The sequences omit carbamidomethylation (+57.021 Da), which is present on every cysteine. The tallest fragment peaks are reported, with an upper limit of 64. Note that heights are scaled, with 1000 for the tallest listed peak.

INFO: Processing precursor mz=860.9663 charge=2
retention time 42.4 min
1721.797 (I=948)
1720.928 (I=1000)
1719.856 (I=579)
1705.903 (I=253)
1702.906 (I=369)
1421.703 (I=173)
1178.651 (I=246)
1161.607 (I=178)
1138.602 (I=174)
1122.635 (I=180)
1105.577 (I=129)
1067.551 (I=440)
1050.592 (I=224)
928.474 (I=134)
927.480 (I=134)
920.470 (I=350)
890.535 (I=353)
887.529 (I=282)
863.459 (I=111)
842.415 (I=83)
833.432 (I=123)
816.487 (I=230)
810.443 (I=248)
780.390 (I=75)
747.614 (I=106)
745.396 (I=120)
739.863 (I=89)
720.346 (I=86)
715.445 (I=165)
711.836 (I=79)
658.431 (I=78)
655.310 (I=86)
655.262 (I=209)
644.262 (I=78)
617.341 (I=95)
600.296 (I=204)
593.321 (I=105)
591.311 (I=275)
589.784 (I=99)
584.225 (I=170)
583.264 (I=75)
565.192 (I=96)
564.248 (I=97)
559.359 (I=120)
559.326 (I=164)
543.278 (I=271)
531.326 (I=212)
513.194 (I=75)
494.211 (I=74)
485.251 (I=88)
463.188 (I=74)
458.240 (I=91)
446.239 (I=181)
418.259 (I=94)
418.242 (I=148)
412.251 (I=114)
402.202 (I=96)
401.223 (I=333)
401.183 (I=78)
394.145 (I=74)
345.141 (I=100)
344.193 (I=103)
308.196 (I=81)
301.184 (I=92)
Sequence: INVDTGAYATGVLTAVR, probability 99%
Monoisotopic mass: 1719.9155 Da
Explained intensity: 26%
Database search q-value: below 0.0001
Neutral mass: 1719.918 Da
Peak annotations:
543.278	b5
559.359	y5
583.264	b6-NH3
600.296	b6
658.431	y6
715.445	y7
816.487	y8
887.529	y9
1050.592	y10
1161.607	y12-NH3
1178.651	y12
1720.928	parent
Probably co-isolated: ADGGPDAAFSLEPAEFK, charge 2, m/z 861.40; its peaks: b6 513.194, y5 591.311, b8 655.262, y8 920.470

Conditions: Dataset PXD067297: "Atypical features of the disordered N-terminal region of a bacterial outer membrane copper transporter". The sample analysed here came from Caulobacter vibrioides NA1000. Conditions of this sample: strain: NA1000; medium: PYE. The protein sample was treated with trypsin for digestion. Run on timsTOF Pro.